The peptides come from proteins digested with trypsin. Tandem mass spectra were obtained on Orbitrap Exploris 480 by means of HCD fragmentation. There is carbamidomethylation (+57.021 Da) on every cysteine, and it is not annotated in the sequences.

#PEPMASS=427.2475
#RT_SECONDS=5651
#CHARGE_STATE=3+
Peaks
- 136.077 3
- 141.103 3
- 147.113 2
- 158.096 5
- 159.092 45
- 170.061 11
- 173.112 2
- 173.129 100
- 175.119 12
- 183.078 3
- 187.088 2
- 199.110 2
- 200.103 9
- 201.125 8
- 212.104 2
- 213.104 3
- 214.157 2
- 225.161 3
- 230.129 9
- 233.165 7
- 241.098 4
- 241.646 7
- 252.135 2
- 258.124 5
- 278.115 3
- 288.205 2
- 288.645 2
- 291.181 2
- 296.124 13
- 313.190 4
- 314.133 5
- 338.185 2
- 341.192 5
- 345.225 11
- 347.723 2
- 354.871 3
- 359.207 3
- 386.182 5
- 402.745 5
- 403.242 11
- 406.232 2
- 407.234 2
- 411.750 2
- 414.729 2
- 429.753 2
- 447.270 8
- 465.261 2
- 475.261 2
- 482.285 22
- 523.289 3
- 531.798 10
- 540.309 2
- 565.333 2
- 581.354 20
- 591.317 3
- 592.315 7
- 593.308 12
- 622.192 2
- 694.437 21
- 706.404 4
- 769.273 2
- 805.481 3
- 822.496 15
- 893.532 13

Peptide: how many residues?
11 amino acid residues.

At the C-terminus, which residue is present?
The residue is arginine (R).

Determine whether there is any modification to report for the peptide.
No, there is none to report.

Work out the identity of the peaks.
175.119 y1 +R; 288.205 y2 +I; 345.225 y3 +G; 482.285 y4 +H; 241.646 y4^2; 581.354 y5 +V; 291.181 y5^2; 694.437 y6 +L; 347.723 y6^2; 822.496 y7 +Q; 411.750 y7^2; 893.532 y8 +A; 447.270 y8^2; 540.309 y9^2 +W; 201.125 b2 +SI; 465.261 y4-17; 403.242 y7-17^2; 531.798 y9-17^2; 173.129 a2; 359.207 a3; 200.103 int(AQ); 230.129 int(WA-28); 258.124 int(WA); 313.190 int(AQL); 386.182 int(WAQ); 159.092 W immonium

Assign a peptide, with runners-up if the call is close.
1) SIWAQLVHGIR	confident, 99%

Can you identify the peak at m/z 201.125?
It is b2 at m/z 201.125: the first 2 residues (SI), charge 1+.

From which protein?
PI-PLC X domain-containing protein 1 (101743953, A0A8R2DQ90), residues 223 to 233.

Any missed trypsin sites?
Zero.

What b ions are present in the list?
b2.